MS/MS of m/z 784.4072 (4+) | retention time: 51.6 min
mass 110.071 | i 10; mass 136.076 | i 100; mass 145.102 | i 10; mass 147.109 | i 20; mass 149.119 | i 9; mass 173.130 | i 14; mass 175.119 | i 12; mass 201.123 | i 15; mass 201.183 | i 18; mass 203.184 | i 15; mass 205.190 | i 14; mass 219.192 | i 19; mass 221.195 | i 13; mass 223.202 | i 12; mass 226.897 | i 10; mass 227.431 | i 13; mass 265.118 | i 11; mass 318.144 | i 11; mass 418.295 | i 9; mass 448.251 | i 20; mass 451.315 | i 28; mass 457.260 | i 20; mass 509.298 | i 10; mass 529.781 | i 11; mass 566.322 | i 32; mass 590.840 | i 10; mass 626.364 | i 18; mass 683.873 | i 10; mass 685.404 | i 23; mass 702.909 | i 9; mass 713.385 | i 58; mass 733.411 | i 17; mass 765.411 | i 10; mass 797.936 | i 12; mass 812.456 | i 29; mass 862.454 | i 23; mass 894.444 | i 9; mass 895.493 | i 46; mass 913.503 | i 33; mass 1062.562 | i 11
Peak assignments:
136.076 imm. Y
713.385 b4
895.493 b6-H2O
913.503 b6
566.322 b3
812.456 b5
451.315 y1
862.454 y13-CH4SO++
733.411 y11-CH4SO++
201.123 VT internal
265.118 TY internal
765.411 y11++
509.298 b2
110.071 imm. H
894.444 y13++
Proposed sequence: (itraq8)-GFGFVTYATVEEVDAAM(ox)NARPHK(itraq8) - 0.90
Mods: an iTRAQ 8-plex tag on the N-terminus, oxidation on M17 and an iTRAQ 8-plex tag on K23; Elemental formula: C126[13C]14H216N36[15N]2O41S; Calculated mass: 3133.6116 Da; Mass error: -3.8 ppm; Matched intensity: 55%; Bond coverage: 8 of 22; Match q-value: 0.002; Order not fixed by the main ion series: G1-F2, Y7-V10, V13-H22

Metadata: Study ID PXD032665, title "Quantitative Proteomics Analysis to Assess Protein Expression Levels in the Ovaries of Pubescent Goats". Sample organism: Capra hircus. The sample: strain: Anhui white goat; material: ovary; itraq mix: prepubertal and pubertal ovaries. Cleavage enzyme: trypsin. What were the spectra measured on? Q Exactive HF.